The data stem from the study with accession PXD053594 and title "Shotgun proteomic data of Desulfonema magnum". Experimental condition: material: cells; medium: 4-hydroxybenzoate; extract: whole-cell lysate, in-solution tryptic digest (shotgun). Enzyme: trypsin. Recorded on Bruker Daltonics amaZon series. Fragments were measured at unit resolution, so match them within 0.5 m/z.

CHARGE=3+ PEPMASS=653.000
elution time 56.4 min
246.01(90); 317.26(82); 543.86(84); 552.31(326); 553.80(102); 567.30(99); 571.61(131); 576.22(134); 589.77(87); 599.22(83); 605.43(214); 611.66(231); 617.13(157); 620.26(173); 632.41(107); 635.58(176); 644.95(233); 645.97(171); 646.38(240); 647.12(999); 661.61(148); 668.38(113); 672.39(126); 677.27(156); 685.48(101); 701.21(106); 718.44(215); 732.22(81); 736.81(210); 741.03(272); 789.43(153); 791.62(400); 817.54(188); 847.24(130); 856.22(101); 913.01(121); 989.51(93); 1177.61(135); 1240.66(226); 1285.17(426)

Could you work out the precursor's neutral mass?
1955.978 Da, i.e. (m/z − 1.00728) × 3.

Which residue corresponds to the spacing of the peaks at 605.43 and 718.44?
Observed 113.01, residue mass 113.08, matched to leucine or isoleucine (L/I).

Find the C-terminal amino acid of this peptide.
That is arginine (R).

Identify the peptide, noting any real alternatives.
  MNLQRPNANEAIQTSNR (0.99)

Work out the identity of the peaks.
246.01 b2 | 552.31 y10^2+ | 571.61 y15^3+ | 605.43 y5 | 620.26 b11^2+ | 647.12 precursor-H2O^3+ | 677.27 b12^2+ | 718.44 y6 | 741.03 b13^2+ | 789.43 y7 | 791.62 b14^2+

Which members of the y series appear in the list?
y5, y6, y7, y10 and y15.

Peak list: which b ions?
b2, b11, b12, b13 and b14.